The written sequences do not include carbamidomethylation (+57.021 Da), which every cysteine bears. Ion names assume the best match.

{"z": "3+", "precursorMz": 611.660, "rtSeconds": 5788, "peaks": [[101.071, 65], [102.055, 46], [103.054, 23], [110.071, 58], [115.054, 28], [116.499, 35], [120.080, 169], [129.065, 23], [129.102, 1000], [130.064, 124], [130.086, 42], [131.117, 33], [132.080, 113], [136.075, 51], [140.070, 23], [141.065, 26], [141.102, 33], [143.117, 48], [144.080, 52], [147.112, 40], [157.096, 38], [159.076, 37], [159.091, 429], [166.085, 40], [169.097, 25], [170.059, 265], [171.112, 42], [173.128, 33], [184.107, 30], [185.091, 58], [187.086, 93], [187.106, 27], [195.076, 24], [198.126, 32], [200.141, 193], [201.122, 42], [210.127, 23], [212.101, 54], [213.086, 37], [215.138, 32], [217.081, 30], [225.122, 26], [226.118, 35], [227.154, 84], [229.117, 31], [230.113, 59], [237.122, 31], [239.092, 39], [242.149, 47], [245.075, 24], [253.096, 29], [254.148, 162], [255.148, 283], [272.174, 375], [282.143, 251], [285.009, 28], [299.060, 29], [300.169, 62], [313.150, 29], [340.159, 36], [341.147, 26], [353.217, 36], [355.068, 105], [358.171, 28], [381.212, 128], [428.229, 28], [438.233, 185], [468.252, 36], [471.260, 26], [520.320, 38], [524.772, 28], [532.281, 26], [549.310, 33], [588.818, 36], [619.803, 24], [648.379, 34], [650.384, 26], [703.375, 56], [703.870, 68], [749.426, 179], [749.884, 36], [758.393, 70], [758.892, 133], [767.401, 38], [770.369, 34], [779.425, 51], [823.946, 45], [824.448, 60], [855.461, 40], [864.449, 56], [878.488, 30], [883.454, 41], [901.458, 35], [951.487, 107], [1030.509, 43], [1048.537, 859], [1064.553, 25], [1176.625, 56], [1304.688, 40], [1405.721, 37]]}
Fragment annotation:
y1 +F 166.085
y4 +RNL 549.310
y5 +V 648.379
y6 +T 749.426
y7 +D 864.449
y8 +S 951.487
y9 +P 1048.537
y9++ 524.772
y10 +K 1176.625
y10++ 588.818
y12 +GA 1304.688
y13 +T 1405.721
y13++ 703.375
y14++ +Q 767.401
y15++ +L 823.946
b2 +WL 300.169
b3 +Q 428.229
y4-NH3 532.281
y14-H2O++ 758.393
y14-NH3++ 758.892
a2 272.174
internal TGA-H2O 212.101
internal TGA 230.113
internal QTGA 358.171
imm. Q 101.071
imm. F 120.080
imm. W 159.091
y15++ isotope 824.448
Best candidate: WLQTGAKPSDTVRNLF
P(correct): 99%
Runners-up: none
Mods: none | Chemical formula: C83H129N23O24 | Protein: Small ribosomal subunit protein bS16 (rpsP, P21474) | Position in protein: 59-74 | Protein's organism: Bacillus subtilis

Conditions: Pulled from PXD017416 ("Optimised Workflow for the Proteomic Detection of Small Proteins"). Material from Bacillus subtilis subsp. subtilis str. 168 was analysed. Recorded for this sample: strain: 168 trp+; material: cells (intracellular proteins); extract: Lys-C digest; method: Q Exactive, HCD. Precursor fragmentation: HCD.